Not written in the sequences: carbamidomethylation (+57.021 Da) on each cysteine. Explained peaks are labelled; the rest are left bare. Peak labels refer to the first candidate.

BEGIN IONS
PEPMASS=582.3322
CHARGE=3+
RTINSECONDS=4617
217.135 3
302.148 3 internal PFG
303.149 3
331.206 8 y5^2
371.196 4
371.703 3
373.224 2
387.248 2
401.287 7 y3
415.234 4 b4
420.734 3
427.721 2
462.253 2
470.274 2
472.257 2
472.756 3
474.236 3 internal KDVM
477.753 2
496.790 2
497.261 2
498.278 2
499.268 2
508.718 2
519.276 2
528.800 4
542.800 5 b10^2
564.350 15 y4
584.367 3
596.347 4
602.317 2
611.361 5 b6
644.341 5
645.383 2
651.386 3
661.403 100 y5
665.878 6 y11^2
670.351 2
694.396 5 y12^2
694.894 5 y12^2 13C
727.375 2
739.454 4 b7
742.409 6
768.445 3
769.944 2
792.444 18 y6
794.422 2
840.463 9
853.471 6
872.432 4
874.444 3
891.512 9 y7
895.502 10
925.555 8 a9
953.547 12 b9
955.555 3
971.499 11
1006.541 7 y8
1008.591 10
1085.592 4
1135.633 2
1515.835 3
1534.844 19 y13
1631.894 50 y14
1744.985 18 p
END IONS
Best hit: LPFGPVKDVMPYLIR [0.99]
Mass error: +0.1 ppm
Bonds covered: 11 of 14
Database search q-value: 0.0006

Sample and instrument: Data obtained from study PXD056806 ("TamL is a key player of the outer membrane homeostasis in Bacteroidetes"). Species sampled: Flavobacterium johnsoniae. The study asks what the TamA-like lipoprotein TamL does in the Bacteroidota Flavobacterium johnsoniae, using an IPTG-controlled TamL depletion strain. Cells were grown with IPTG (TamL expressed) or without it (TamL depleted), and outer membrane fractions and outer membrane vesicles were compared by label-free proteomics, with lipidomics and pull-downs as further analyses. Conditions of this sample: medium: CYE medium. Enzyme used for proteolysis: trypsin. Instrument: timsTOF Pro.